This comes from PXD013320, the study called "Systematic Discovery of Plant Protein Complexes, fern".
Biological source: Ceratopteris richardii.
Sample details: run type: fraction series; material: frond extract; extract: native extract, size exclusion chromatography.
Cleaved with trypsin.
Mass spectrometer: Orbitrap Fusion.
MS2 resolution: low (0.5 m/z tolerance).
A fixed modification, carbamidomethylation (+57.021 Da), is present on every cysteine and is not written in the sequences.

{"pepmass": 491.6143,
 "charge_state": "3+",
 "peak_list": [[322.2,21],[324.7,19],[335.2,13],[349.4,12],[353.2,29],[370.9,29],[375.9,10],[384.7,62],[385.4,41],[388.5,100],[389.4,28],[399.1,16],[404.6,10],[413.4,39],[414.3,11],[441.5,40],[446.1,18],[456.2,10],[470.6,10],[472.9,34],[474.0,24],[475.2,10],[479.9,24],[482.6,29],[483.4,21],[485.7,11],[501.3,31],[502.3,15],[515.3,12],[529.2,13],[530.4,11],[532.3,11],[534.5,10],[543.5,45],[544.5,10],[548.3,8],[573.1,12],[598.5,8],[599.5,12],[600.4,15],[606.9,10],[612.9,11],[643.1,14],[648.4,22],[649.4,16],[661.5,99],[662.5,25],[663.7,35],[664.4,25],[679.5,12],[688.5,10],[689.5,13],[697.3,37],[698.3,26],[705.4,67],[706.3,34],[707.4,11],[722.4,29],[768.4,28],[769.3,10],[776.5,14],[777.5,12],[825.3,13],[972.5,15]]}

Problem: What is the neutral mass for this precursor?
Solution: It comes to 1471.821 Da, via (m/z − 1.00728) × 3.

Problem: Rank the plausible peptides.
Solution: YLHPSVAGFLLQK
Reliability: confident, 99%

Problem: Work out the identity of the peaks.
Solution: 501.3 = y4, 648.4 = y5, 705.4 = y6, 353.2 = y6^2, 776.5 = y7, 388.5 = y7^2, 530.4 = y10^2, 697.3 = b6, 349.4 = b6^2, 768.4 = b7, 384.7 = b7^2, 825.3 = b8, 413.4 = b8^2, 972.5 = b9, 543.5 = b10^2, 663.7 = b12^2, 706.3 = y6 13C, 769.3 = b7 13C

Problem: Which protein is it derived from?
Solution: Phosphoglycerate kinase (KP509_10G038000, A0A8T2U0V9), residues 262 to 274.